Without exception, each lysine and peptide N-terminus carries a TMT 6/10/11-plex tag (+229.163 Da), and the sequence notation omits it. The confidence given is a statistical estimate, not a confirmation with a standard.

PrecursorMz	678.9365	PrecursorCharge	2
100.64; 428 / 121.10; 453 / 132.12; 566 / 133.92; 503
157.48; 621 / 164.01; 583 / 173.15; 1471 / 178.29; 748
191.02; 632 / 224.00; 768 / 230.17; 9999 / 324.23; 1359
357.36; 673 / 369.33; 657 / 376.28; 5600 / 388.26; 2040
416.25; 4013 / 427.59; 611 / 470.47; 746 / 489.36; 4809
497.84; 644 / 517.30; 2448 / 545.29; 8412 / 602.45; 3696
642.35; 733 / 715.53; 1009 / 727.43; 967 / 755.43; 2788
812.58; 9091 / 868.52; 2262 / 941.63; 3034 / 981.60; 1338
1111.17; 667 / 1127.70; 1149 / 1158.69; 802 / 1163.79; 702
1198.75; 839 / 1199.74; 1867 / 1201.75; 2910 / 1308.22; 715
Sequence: WEPIILK
Estimated confidence: 99%
Theoretical neutral mass: 1355.8583 Da
Mass error: +0.1 ppm
Cleavages seen: 6 of 6
Measured neutral mass: 1355.858 Da
Ions assigned:
* 230.17 = tag ion
* 324.23 = internal PII
* 376.28 = y1
* 388.26 = a1
* 416.25 = b1
* 489.36 = y2
* 517.30 = a2
* 545.29 = b2
* 602.45 = y3
* 642.35 = b3
* 715.53 = y4
* 727.43 = a4
* 755.43 = b4
* 812.58 = y5
* 868.52 = b5
* 941.63 = y6
* 981.60 = b6

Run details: The sample was prepared from Canis lupus familiaris. The peptides come from proteins digested with trypsin. For these measurements the instrument was Orbitrap Fusion Lumos.